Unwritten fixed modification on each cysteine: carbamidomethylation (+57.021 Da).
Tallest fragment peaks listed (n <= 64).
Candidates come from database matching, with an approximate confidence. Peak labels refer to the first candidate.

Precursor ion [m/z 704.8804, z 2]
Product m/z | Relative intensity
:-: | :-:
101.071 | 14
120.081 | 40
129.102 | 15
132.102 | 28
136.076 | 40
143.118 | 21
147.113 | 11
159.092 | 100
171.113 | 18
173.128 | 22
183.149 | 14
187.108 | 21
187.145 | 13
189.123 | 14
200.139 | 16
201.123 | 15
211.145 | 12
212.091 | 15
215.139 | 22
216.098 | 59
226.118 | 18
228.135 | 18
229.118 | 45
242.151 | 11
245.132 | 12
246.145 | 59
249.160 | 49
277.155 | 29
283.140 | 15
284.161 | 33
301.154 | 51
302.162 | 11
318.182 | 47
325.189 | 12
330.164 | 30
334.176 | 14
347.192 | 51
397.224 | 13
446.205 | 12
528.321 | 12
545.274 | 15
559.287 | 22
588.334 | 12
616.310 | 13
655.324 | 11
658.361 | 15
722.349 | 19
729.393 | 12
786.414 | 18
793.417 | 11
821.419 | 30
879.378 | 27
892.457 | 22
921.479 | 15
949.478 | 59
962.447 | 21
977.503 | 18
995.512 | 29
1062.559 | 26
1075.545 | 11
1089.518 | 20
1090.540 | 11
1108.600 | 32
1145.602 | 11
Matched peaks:
- 101.071: immonium Q
- 132.102: y1
- 136.076: immonium Y
- 228.135: y2-H2O
- 229.118: y2-NH3
- 242.151: int. AGI
- 246.145: y2
- 249.160: a2
- 277.155: b2
- 283.140: int. GPQ
- 330.164: y3-NH3
- 334.176: b3
- 347.192: y3
- 446.205: int. GPQY
- 559.287: b5
- 588.334: y6
- 616.310: int. PQYVAG
- 722.349: b6
- 821.419: b7
- 892.457: b8
- 921.479: a9
- 949.478: b9
- 1062.559: b10
- 1145.602: b11-H2O
Match: YLGPQYVAGITNL
How sure: very strong, 99%
Precursor error: +4.6 ppm
Bonds covered: 10 of 12
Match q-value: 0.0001
Protein's organism: Homo sapiens
Precursor neutral mass: 1407.746 Da
Specificity: one end was not made by the enzyme
Stretches of unproven order: Y1-L2, P4-Q5

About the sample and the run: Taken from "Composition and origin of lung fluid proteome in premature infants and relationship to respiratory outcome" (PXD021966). Source species: Homo sapiens. The sample: material: tracheal aspirate; clinical group: intubated premature infant with lung injury. The proteins were cleaved with trypsin. Instrument: Q Exactive (fragmentation by HCD).